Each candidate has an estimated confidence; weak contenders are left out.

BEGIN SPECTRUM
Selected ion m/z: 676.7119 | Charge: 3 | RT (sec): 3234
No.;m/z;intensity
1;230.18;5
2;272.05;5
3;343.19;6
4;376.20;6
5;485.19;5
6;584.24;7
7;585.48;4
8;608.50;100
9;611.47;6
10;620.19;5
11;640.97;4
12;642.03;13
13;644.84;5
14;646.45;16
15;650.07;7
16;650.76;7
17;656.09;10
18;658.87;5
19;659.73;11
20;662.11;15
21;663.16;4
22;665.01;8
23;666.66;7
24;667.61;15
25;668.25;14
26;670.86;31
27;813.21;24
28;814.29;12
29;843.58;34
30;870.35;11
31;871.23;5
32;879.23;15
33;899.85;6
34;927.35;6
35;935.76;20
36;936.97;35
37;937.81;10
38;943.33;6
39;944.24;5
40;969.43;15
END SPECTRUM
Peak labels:
ion	m/z
y2	272.05
b1	343.19
b3	584.24
y11(2+)	608.50
p-18(3+)	670.86
b5	813.21
b5 isotope	814.29
y15(2+)	843.58
b6	870.35
b6 isotope	871.23
b14(2+)	879.23
b15(2+)	927.35
y8-17	943.33
b7	969.43
Candidate: (tmt)-ILQNDGVVTSLC(cam)ARPR (confident)
Molecular formula: C83[13C]4H151N26[15N]O26S
Monoisotopic mass: 2027.1149 Da
Mass error: -0.5 ppm
Intensity explained: 53%
Backbone bonds with an ion: 7 of 15
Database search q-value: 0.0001
From protein: Ectoderm-neural cortex protein 1 (Enc1, O35709)
Neutral mass: 2027.114 Da

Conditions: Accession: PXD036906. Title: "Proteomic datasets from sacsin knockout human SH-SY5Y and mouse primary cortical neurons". organism=Mus musculus. The proteins underwent trypsin digestion. The fragments were produced by CID. Expect fragment mass errors of up to 0.5 m/z.